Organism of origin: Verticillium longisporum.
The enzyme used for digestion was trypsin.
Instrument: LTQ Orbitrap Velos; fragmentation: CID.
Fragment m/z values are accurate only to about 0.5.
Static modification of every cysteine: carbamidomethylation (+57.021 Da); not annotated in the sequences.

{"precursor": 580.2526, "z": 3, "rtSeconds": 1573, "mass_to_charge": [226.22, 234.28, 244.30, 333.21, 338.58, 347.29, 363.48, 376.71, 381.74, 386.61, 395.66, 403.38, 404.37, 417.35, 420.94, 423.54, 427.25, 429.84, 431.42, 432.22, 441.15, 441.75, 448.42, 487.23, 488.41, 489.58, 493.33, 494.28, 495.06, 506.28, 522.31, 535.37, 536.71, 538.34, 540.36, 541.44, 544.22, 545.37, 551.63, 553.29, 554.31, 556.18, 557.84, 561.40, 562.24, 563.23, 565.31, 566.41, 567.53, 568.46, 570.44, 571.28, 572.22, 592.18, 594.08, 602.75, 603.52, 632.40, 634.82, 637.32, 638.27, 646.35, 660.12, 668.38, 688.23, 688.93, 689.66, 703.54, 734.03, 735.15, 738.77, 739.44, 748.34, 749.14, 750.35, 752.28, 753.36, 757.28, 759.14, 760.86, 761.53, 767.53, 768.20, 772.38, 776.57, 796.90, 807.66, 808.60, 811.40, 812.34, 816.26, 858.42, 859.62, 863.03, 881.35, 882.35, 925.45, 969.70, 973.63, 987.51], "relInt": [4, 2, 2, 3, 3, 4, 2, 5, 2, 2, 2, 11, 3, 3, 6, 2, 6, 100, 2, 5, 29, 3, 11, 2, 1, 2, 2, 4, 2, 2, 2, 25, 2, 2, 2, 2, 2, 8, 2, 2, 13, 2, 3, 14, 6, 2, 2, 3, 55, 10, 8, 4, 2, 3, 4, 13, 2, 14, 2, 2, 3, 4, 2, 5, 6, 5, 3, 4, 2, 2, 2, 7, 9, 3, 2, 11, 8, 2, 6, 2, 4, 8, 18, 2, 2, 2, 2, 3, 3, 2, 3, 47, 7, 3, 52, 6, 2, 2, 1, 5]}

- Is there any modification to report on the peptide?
  Modifications to report: none.

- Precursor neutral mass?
  1737.736 Da, from (m/z − 1.00728) × 3.

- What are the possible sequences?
  DKCMGCEPEAIDVSK
Est. probability: 0.99

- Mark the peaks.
  - 234.28: y2
- 333.21: y3
- 448.42: y4
- 561.40: y5
- 632.40: y6
- 761.53: y7
- 858.42: y8
- 429.84: y8++
- 987.51: y9
- 494.28: y9++
- 602.75: y11++
- 668.38: y12++
- 748.34: y13++
- 535.37: b4
- 592.18: b5
- 752.28: b6
- 881.35: b7
- 441.15: b7++
- 554.31: b9++
- 646.35: b11++
- 796.90: b14++
- 226.22: b2-H2O
- 545.37: b9-H2O++
- 562.24: y5 iso1
- 859.62: y8 iso1
- 882.35: b7 iso1

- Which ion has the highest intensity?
  Assignment for m/z 429.84: y8++, i.e. the last 8 residues (PEAIDVSK), charge 2+.